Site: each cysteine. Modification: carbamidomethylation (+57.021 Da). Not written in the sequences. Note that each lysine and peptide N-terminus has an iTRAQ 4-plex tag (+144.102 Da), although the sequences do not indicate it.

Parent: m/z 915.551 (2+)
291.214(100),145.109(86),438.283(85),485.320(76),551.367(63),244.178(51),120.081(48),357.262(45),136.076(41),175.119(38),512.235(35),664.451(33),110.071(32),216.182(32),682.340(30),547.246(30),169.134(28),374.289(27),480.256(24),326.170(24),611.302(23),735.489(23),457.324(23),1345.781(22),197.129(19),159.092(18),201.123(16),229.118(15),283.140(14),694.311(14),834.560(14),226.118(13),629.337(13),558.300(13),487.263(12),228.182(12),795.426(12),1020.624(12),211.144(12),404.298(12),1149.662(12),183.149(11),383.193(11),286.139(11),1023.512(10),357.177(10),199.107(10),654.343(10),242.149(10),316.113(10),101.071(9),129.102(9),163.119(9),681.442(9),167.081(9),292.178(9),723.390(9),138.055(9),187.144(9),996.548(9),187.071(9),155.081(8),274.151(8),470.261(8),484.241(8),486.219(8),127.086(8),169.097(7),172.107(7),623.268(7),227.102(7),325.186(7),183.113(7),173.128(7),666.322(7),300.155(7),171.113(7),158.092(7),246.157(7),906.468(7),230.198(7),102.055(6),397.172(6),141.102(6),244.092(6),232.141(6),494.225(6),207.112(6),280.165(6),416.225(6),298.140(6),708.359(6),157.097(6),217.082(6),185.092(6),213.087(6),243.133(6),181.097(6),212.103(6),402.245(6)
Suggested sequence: VLQPVEGEVAILFK
Confidence in the match: secure, 99%
PTMs: only the fixed ones | Elemental formula: C81[13C]6H144N18[15N]2O22 | Share of listed intensity explained: 53% | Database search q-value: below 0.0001 | From protein: CD166 antigen (Alcam, Q61490) | Order not shown by the fragments: P4-V5, G7-E8
Peaks accounted for:
ion	m/z
y1	291.214
y2	438.283
y3	551.367
y4	664.451
y5	735.489
y6	834.560
y8	1020.624
y9	1149.662
y11	1345.781
b1	244.178
b2	357.262
b3	485.320
b5	681.442
b8	996.548
a1	216.182
a3	457.324
internal-VEG	286.139
internal-EVA	300.155
internal-EGE	316.113
internal-QPV	325.186
internal-PVE	326.170
internal-GEVA	357.177
internal-PVEG	383.193
internal-PVEGE	512.235
internal-PVEGEV	611.302
Q immonium	101.071
E immonium	102.055
F immonium	120.081
tag ion	145.109

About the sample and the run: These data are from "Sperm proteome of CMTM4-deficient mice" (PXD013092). The sample was sourced from Mus musculus. Sample conditions: material: sperm; itraq mix: Cmtm4 knockout and wild type. Digest: trypsin. The data come from Q Exactive.